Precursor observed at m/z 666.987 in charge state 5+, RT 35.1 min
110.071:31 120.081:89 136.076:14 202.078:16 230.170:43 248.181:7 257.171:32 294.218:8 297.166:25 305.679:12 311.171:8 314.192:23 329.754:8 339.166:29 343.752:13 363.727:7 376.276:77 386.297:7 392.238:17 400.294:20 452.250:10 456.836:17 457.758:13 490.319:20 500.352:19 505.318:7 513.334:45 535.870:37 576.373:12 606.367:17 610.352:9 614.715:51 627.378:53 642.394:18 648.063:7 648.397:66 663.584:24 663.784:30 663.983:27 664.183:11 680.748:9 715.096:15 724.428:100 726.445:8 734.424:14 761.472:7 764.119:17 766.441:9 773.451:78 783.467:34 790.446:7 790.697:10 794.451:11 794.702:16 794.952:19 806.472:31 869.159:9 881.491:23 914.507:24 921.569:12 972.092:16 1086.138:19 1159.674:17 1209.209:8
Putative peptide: [+229.1629]-K[+229.1629]VILSAPSK[+229.1629]DDTPMFVMGVNHK[+229.1629] (prob. 99%)
Elemental formula: C139[13C]16H256N32[15N]4O39S2
Share of listed intensity explained: 78%
Bond coverage: 18 of 21
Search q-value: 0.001
Measured neutral mass: 3329.899 Da
Peak identities:
mz,ion
110.071,imm(H)
120.081,imm(F)
230.170,whole tag
257.171,y2^2+
294.218,b1^2+
305.679,y3-17^2+
314.192,y3^2+
343.752,b2^2+
363.727,y4^2+
376.276,y1
392.238,y5^2+
400.294,b3^2+
456.836,b4^2+
457.758,y6^2+
500.352,b5^2+
513.334,y2
535.870,b6^2+
576.373,b10^3+
610.352,y3-17
614.715,b11^3+
627.378,y3
648.397,b12^3+
663.584,precursor-17^5+
663.784,precursor-17^5+ M+1
663.983,precursor-17^5+ M+2
664.183,precursor-17^5+ M+3
680.748,b13^3+
724.428,b14^3+
726.445,y4
766.441,y5-17
773.451,b15^3+
783.467,y5
806.472,b16^3+
869.159,b18^3+
914.507,y6
921.569,b11^2+
972.092,b12^2+
1086.138,b14^2+
1159.674,b15^2+
1209.209,b16^2+

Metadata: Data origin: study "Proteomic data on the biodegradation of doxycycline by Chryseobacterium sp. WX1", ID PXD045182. The sample is from Chryseobacterium sp. P567. Sample details: strain: WX1; material: cells; time: 24 h; medium: doxycycline degradation medium. The digest was prepared with trypsin. MS instrument: Orbitrap Exploris 480 | fragmentation: HCD.